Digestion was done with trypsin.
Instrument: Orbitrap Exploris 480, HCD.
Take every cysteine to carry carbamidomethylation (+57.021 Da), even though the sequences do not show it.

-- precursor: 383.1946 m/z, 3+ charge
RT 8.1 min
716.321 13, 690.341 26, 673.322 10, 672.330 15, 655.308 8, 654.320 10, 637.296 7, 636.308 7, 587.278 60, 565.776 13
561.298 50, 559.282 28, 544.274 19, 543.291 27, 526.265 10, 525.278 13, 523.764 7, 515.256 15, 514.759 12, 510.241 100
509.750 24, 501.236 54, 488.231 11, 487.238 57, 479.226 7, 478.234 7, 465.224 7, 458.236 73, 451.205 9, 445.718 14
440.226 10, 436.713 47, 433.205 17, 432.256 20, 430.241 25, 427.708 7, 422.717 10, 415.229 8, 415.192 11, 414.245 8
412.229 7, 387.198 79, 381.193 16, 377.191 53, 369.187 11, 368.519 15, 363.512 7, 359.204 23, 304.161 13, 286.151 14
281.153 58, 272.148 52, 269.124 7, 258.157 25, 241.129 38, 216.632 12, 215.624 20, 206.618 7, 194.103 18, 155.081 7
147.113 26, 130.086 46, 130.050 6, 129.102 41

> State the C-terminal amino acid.
K = lysine.

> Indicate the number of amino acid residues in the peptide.
9 residues long.

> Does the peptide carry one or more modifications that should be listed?
No, none to report.

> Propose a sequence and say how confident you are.
TREAEEREK
Posterior probability: 99%

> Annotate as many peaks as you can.
147.113 (y1), 432.256 (y3), 216.632 (y3(2+)), 561.298 (y4), 281.153 (y4(2+)), 690.341 (y5), 381.193 (y6(2+)), 445.718 (y7(2+)), 523.764 (y8(2+)), 258.157 (b2), 387.198 (b3), 194.103 (b3(2+)), 458.236 (b4), 587.278 (b5), 716.321 (b6), 436.713 (b7(2+)), 501.236 (b8(2+)), 129.102 (y1-H2O), 130.086 (y1-NH3), 414.245 (y3-H2O), 415.229 (y3-NH3), 543.291 (y4-H2O), 544.274 (y4-NH3), 272.148 (y4-H2O(2+)), 672.330 (y5-H2O), 514.759 (y8-H2O(2+)), 515.256 (y8-NH3(2+)), 241.129 (b2-NH3), 369.187 (b3-H2O), 440.226 (b4-H2O), 427.708 (b7-H2O(2+)), 359.204 (a3), 430.241 (a4), 559.282 (a5), 377.191 (prec-H2O(3+)), 286.151 (int. RE), 415.192 (int. EER)